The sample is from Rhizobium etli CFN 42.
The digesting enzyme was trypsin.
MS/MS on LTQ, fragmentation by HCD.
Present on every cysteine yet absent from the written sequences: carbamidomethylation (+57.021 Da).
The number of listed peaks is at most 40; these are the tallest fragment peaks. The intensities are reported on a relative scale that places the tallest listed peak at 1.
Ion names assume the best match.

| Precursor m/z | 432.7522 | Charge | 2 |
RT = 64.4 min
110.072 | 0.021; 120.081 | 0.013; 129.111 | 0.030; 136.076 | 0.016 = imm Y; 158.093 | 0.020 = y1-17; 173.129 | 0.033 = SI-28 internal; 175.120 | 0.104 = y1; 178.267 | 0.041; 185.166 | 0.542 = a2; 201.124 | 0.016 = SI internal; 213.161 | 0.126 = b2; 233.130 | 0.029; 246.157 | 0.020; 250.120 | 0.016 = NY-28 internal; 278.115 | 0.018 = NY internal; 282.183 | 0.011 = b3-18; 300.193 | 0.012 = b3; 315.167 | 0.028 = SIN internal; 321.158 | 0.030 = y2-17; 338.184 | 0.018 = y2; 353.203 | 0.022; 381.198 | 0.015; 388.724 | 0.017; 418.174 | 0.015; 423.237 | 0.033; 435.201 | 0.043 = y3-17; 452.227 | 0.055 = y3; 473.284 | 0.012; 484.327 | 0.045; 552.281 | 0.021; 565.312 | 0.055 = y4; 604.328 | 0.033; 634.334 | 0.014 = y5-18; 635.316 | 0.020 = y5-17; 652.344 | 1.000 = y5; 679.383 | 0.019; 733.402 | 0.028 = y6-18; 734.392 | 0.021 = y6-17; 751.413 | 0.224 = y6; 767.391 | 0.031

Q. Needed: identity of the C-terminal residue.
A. R, arginine.

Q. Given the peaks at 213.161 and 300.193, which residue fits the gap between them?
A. Gap of 87.032 observed, consistent with residue mass 87.032 for serine (S).

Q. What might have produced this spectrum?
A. IVSINYR
Certainty: 99%
Not ruled out: none

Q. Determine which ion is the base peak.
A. That's y5 at m/z 652.344, in other words the last 5 residues (SINYR), charge 1+.

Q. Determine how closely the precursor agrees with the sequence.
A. The calculated m/z equals 432.7505; accordingly, the error equals +3.9 ppm.

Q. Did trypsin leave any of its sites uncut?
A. None were missed.

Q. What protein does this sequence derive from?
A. Phosphatidylserine decarboxylase proenzyme (psd, Q2KAC2), residues 118 to 124.